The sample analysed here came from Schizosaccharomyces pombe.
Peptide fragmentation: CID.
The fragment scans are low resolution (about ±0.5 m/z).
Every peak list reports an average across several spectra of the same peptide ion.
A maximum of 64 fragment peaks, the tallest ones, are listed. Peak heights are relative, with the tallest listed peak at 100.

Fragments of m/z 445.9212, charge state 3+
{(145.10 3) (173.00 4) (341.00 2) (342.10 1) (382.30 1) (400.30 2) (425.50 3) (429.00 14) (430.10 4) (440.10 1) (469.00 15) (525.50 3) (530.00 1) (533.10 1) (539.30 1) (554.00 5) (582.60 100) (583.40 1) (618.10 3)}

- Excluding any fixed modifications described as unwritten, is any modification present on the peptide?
  Nope.

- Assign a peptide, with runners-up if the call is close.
  TAGGIGINIHNIR
Certainty: 0.99

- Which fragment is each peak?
  469.00 (y(8)²⁺); 525.50 (y(9)²⁺); 554.00 (y(10)²⁺); 582.60 (y(11)²⁺); 618.10 (y(12)²⁺); 173.00 (b(2)); 400.30 (b(5)); 145.10 (a(2))

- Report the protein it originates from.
  Ribonucleoside-diphosphate reductase large chain (cdc22, P36602), residues 244 to 256.

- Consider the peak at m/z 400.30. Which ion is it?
  At m/z 400.30 the ion is b(5), which denotes the first 5 residues (TAGGI), charge 1+.

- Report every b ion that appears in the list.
  b2 and b5.